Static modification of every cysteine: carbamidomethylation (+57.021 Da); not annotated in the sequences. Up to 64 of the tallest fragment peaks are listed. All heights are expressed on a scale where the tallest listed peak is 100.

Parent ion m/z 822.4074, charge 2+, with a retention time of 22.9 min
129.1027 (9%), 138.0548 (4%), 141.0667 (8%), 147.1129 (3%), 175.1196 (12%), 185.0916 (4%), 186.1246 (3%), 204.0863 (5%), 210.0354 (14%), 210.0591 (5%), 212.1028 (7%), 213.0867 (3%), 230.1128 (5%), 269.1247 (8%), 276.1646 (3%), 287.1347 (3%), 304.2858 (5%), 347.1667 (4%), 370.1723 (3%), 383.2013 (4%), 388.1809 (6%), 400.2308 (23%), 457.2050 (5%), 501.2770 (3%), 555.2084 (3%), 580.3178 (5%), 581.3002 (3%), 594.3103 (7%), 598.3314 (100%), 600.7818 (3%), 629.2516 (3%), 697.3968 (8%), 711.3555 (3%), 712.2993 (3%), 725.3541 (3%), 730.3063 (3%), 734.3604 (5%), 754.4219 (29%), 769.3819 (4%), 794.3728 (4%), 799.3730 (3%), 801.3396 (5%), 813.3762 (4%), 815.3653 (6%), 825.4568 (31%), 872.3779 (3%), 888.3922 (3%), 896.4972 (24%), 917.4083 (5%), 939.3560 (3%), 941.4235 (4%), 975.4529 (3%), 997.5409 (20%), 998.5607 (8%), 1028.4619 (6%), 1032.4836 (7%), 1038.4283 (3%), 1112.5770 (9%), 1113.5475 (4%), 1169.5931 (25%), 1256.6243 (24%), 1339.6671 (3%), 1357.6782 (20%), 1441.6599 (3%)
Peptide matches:
1) GTQTSGDTAAGVPTPGAR | 99%
Formula: C66H110N22O27
Theoretical neutral mass: 1642.7911 Da
Bonds covered: 13 of 17
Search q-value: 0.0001
Protein: mannose-6-phosphate isomerase (TGGT1_260140, S7UYK9)
Location: 424-441
Residues whose order the peaks leave open: G1-Q3, P15-A17
What each peak is: 175.1196 = y1+, 400.2308 = y4+, 501.2770 = y5+, 598.3314 = y6+, 697.3968 = y7+, 754.4219 = y8+, 825.4568 = y9+, 896.4972 = y10+, 997.5409 = y11+, 1112.5770 = y12+, 1169.5931 = y13+, 1256.6243 = y14+, 1357.6782 = y15+, 287.1347 = b3+, 388.1809 = b4+, 383.2013 = y4-NH3+, 580.3178 = y6-H2O+, 581.3002 = y6-NH3+, 1339.6671 = y15-H2O+, 734.3604 = y16-H2O++, 141.0667 = b2-H2O+, 269.1247 = b3-H2O+, 370.1723 = b4-H2O+, 457.2050 = b5-H2O+, 629.2516 = b7-H2O+, 730.3063 = b8-H2O+, 801.3396 = b9-H2O+, 872.3779 = b10-H2O+, 1028.4619 = b12-H2O+, 212.1028 = int(TQ-H2O), 230.1128 = int(TQ)

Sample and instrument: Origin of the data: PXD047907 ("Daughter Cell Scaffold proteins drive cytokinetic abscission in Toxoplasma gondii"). Organism: Toxoplasma gondii GT1. Digestion protease: trypsin. Spectra from Q Exactive.